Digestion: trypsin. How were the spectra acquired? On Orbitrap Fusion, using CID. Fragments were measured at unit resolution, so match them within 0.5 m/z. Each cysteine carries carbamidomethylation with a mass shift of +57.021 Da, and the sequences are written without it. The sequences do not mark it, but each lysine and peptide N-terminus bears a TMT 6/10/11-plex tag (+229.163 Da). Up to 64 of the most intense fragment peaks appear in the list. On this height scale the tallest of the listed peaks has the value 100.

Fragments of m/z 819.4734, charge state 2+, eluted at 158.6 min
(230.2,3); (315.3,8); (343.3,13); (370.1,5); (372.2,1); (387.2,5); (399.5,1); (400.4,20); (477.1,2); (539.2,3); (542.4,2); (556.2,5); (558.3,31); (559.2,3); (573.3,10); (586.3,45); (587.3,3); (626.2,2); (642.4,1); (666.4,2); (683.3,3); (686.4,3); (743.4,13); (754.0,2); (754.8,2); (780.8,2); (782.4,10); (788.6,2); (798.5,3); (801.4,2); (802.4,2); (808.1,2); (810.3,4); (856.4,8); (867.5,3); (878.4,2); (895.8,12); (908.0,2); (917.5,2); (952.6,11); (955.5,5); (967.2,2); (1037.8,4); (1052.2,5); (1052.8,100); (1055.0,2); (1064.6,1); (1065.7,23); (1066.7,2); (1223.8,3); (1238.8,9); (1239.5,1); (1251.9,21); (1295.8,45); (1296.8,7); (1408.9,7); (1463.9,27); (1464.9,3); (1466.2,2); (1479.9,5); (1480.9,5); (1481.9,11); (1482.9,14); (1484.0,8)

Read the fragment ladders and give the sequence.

The uncharged mass of the precursor at m/z 819.4734 (2+) is 1636.932 Da.

y series from the C-terminal end, starting value H2O + H+ (19.018):
y(n) 387.2: +368.2 = a gap, not read here
y(n) 573.3: +186.1 = W
y(n) 686.4: +113.1 = L/I
y(n) 743.4: +57.0 = G
y(n) 856.4: +113.0 = L/I
y(n) 955.5: +99.1 = V
y(n) 1052.8: +97.3 = P
y(n) 1238.8: +186.0 = W
y(n) 1295.8: +57.0 = G
Going from the last y ion to the whole peptide (MH+): 342.1 = L/I with the terminal +229.16

b ladder as read from the N-terminus, with a proton (1.007) as the base:
b1 343.3: +342.3 = L/I with the terminal +229.16
b2 400.4: +57.1 = G
b3 586.3: +185.9 = W
b4 683.3: +97.0 = P
b5 782.4: +99.1 = V
b6 895.8: +113.4 = L/I
b7 952.6: +56.8 = G
b8 1065.7: +113.1 = L/I
b9 1251.9: +186.2 = W
b11 1463.9: +212.0 = perhaps D + P, or L/I + V (order unknown)
Subtract the last b ion from the whole peptide (MH+, less water): 156.0 = R

From these steps alone: LGWPVLGLW[gap 212.0]R. L stands for leucine or isoleucine, which have the same mass.

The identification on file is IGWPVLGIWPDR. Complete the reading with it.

PD weighs 212.080, for the gap of 212.0.
Total: 1636.929 Da calculated, 1636.932 Da from the precursor.

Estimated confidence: very strong
Ion assignments: 387.2 y3; 573.3 y4; 686.4 y5; 743.4 y6; 856.4 y7; 955.5 y8; 1052.8 y9; 1238.8 y10; 1295.8 y11; 343.3 b1; 400.4 b2; 586.3 b3; 683.3 b4; 782.4 b5; 895.8 b6; 952.6 b7; 1065.7 b8; 1251.9 b9; 1463.9 b11; 370.1 y3-NH3; 556.2 y4-NH3; 315.3 a1; 558.3 a3; 1037.8 a8; 1223.8 a9; 587.3 b3+i; 1066.7 b8+i; 1296.8 y11+i; 1464.9 b11+i